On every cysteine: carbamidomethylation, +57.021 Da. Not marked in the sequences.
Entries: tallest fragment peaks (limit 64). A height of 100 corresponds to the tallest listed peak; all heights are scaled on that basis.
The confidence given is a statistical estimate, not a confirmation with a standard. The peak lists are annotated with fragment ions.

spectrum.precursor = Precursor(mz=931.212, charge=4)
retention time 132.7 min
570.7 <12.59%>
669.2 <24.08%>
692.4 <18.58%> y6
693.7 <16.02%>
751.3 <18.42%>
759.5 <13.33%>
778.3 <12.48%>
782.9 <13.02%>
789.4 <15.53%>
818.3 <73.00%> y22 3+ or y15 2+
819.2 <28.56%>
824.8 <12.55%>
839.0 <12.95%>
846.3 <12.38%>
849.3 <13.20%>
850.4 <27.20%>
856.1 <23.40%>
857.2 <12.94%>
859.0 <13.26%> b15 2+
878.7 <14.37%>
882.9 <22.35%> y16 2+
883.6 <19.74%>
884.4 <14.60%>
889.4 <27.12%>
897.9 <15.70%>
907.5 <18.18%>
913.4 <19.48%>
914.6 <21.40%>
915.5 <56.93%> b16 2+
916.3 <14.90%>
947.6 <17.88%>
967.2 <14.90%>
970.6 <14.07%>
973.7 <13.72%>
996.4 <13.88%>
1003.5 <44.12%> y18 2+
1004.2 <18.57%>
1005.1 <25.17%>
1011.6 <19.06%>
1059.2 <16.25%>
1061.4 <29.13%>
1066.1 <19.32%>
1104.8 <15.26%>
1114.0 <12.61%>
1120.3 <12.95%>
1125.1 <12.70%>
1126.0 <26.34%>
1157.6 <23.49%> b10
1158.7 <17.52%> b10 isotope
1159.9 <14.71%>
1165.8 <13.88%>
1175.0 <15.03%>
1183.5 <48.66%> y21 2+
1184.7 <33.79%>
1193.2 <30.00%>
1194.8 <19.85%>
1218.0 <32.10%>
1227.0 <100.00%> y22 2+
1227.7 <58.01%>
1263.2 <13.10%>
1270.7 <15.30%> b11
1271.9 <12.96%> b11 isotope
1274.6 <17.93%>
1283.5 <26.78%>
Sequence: GLEIEKQETELSDDELQEAIDHSLGHLAEM[+15.9949]VVK
Confidence in the match: good, 90%
Other contenders: none found
Modifications: oxidation on M30
Chemical formula: C158H257N41O60S
Calculated mass: 3720.8040 Da
Intensity explained: 31%
Backbone bonds with an ion: 7 of 32
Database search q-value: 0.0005
Measured neutral mass: 3720.819 Da
Residues the ladder does not order: G1-E10, D13-E15, E18-L27, A28-K33

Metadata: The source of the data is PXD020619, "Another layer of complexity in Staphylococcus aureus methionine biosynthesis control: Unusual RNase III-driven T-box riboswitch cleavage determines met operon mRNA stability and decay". The origin of the sample is Staphylococcus aureus subsp. aureus str. Newman. Experimental condition: strain: Newman; material: cells; medium: chemically defined medium without methionine; treatment: methionine addition after methionine deprivation; dose: 10 mM methionine; time: 60 min after methionine addition; method: Orbitrap Elite, label-free. Digestion protease: trypsin. Ion dissociation was performed by CID. Expect fragment mass errors of up to 0.5 m/z.